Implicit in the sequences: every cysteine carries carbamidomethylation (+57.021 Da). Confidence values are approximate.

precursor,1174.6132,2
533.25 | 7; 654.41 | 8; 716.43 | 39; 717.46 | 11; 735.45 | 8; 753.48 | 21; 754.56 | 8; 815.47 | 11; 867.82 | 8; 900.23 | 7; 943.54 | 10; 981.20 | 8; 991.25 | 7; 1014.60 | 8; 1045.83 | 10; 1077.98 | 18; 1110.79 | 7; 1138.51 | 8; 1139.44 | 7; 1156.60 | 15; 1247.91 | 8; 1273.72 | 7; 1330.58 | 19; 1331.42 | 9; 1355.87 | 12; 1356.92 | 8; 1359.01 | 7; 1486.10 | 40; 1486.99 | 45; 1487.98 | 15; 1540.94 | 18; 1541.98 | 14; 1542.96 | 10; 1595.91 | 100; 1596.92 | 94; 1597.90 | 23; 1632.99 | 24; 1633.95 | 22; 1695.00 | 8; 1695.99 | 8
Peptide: AALGAAAGAVPGGGAELAGAVPDSLER - probable, 90%
PTMs: none; Theoretical neutral mass: 2347.2132 Da; Error: -0.6 ppm; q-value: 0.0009; Species: Chlamydomonas reinhardtii; Residues whose order the peaks leave open: A1-A9, P11-L17, G19-A20, P22-R27
Peak assignments: 654.41 (b9), 716.43 (y6), 717.46 (y6 M+1), 735.45 (b10-H2O), 753.48 (b10), 754.56 (b10 M+1), 815.47 (y7), 943.54 (y9), 1014.60 (y10), 1595.91 (y17), 1596.92 (y17 M+1), 1632.99 (b21), 1633.95 (b21 M+1), 1695.00 (y18), 1695.99 (y18 M+1)

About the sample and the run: The sample was prepared from Chlamydomonas reinhardtii. Experimental condition: run type: fraction series; strain: UTEX 2337 (cell wall-less); material: whole cells; extract: nuclear extract (CelLytic PN kit); method: size exclusion fractionation (BioSep-SEC-s4000), Orbitrap Fusion; fraction: 27. Digestion enzyme: trypsin. Low-resolution MS/MS; allow 0.5 m/z on fragment masses.